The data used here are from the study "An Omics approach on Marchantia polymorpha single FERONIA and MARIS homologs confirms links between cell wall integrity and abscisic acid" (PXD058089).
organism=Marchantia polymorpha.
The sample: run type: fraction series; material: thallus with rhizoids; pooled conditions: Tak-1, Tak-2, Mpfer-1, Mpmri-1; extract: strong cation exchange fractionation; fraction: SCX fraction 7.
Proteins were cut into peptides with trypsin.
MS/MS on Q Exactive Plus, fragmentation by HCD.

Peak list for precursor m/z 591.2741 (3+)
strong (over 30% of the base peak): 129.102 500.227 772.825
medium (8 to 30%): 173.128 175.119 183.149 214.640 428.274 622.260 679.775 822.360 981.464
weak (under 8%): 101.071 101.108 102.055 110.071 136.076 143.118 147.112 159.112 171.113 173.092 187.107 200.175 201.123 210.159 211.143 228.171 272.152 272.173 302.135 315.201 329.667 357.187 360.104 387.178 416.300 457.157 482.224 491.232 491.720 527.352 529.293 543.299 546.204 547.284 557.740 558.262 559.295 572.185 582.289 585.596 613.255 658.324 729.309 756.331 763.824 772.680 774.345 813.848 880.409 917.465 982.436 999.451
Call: KVSVDEDPEDDDRPR
Est. probability: 99%
Precursor error: -0.9 ppm
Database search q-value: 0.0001
Protein match: TFIIS N-terminal domain-containing protein (AXG93_1976s1110, A0A176VEA1)
Organism: Marchantia polymorpha
Observed mass: 1770.800 Da
Order not fixed by the main ion series: E6-E9
Identified fragments: 101.108 (a1), 102.055 (immonium E), 159.112 (VS-CO internal), 175.119 (y1), 187.107 (VS internal), 200.175 (a2), 210.159 (b2-H2O), 211.143 (b2-NH3), 214.640 (y3 2+), 228.171 (b2), 272.152 (y4 2+), 272.173 (y2), 302.135 (SVD internal), 315.201 (b3), 329.667 (y5 2+), 360.104 (DED internal), 387.178 (y6 2+), 428.274 (y3), 457.157 (DEDP internal), 491.232 (b9-H2O 2+), 491.720 (b9-NH3 2+), 500.227 (b9 2+), 529.293 (b5), 543.299 (y4), 557.740 (b10 2+), 572.185 (PEDDD internal), 585.596 (prec-NH3 3+), 613.255 (y10-H2O 2+), 622.260 (y10 2+), 658.324 (y5), 679.775 (y11 2+), 729.309 (y12 2+), 756.331 (b7-NH3), 763.824 (y13-H2O 2+), 772.825 (y13 2+), 813.848 (y14-NH3 2+), 822.360 (y14 2+), 981.464 (b9-H2O), 982.436 (b9-NH3), 999.451 (b9)